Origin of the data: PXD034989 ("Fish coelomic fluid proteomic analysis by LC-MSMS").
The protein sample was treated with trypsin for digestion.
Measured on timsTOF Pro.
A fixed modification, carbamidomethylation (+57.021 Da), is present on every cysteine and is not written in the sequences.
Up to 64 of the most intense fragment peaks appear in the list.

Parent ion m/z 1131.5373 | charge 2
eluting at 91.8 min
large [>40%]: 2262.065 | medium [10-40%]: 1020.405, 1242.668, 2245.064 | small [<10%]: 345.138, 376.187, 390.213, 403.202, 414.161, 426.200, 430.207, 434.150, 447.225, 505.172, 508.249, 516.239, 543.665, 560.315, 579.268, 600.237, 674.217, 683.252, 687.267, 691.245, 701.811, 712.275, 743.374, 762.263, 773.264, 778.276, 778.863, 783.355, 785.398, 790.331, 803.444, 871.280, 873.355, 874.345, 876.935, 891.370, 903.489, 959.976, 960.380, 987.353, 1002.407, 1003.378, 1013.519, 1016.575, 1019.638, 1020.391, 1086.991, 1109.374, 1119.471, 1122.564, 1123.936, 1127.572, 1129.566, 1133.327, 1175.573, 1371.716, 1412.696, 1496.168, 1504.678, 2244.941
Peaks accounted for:
345.138	b3
376.187	y3
430.207	y4-NH3
434.150	internal CWS
447.225	y4
505.172	b4
560.315	y5
674.217	b5-NH3
691.245	b5
778.276	b6
873.355	b7-H2O
874.345	b7-NH3
891.370	b7
903.489	y8
1002.407	b8-H2O
1003.378	b8-NH3
1016.575	y9
1020.405	b8
1242.668	y11
1371.716	y12
2262.065	parent
Best match: TNECWSIEPELTEILANSR - confident
Monoisotopic mass: 2261.0634 Da
Matched intensity: 60%
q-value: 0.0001
Protein match: Angiotensin-converting enzyme (LOC115159185, A0A673W797)
Location: 156-174
Neutral mass: 2261.060 Da
Residues the ladder does not order: T1-E3, P9-E10, T12-I14, N17-R19